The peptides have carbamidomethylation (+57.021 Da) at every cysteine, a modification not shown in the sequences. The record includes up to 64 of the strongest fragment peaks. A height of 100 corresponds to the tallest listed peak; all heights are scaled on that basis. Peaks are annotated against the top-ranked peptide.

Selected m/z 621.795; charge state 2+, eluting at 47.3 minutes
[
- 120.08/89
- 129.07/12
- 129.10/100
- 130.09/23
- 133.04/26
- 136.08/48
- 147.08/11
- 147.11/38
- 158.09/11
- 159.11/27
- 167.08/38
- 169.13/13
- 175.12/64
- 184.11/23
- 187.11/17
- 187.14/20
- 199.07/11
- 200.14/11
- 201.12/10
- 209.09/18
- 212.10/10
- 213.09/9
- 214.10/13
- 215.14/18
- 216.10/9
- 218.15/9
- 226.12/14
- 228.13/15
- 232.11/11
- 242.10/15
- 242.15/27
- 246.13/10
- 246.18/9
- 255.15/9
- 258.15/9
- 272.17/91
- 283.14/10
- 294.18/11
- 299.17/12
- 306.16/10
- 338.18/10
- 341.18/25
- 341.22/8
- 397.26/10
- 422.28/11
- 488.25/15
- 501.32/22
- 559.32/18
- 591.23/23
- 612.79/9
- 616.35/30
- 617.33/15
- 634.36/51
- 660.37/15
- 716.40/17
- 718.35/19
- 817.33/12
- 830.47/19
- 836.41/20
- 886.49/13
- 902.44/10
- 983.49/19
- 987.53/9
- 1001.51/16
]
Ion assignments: 147.11 = y1 | 294.18 = y2 | 422.28 = y3 | 634.36 = y5 | 836.41 = y7 | 983.49 = y8 | 129.10 = y1-H2O | 130.09 = y1-NH3 | 616.35 = y5-H2O | 617.33 = y5-NH3 | 242.10 = b2-H2O | 591.23 = b5-H2O | 232.11 = a2 | 612.79 = precursor-H2O++ | 341.18 = int PDK | 488.25 = int PDKF | 120.08 = immonium F
Suggested sequence: QMFSDPDKFK
How sure: 99%
PTMs: none
Formula: C56H83N13O17S
Calculated monoisotopic mass: 1241.5751 Da
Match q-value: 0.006
Measured neutral mass: 1241.575 Da

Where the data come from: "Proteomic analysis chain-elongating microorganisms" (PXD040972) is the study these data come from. Experimental condition: organism: Clostridium kluyveri-dominated enrichment culture; material: cell pellet; medium: mineral medium. The digestion used trypsin. Measured on Q Exactive (HCD).